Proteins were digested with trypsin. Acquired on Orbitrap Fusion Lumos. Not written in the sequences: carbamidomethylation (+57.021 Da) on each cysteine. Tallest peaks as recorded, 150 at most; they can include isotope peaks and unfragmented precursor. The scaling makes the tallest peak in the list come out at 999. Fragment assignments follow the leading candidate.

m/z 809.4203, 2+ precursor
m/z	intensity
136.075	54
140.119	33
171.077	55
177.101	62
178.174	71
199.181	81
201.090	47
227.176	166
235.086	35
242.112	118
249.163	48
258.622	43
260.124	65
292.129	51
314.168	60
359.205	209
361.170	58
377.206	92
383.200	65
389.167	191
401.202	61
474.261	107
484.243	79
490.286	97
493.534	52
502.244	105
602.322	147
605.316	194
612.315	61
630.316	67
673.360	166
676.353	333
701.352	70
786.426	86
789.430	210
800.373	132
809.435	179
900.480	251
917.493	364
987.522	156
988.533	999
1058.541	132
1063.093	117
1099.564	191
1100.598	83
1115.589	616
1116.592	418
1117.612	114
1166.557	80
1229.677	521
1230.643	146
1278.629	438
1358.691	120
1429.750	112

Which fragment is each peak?
377.206 -> y3 +TEK, 490.286 -> y4 +L, 605.316 -> y5 +D, 676.353 -> y6 +A, 789.430 -> y7 +L, 917.493 -> y8 +Q, 988.533 -> y9 +A, 1229.677 -> y11 +LQ, 1358.691 -> y12 +E, 1429.750 -> y13 +A, 260.124 -> b3 +TSA, 389.167 -> b4 +E, 502.244 -> b5 +L, 630.316 -> b6 +Q, 701.352 -> b7 +A, 900.480 -> y8-NH3, 1099.564 -> y10-NH3, 171.077 -> b2-H2O, 242.112 -> b3-H2O, 484.243 -> b5-H2O, 361.170 -> a4, 401.202 -> int SAEL

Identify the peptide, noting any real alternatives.
  TSAELQAQLADLTEK: 99%

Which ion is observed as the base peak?
What appears at m/z 988.533 is y9, namely the last 9 residues (AQLADLTEK), charge 1+.

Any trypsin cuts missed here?
No.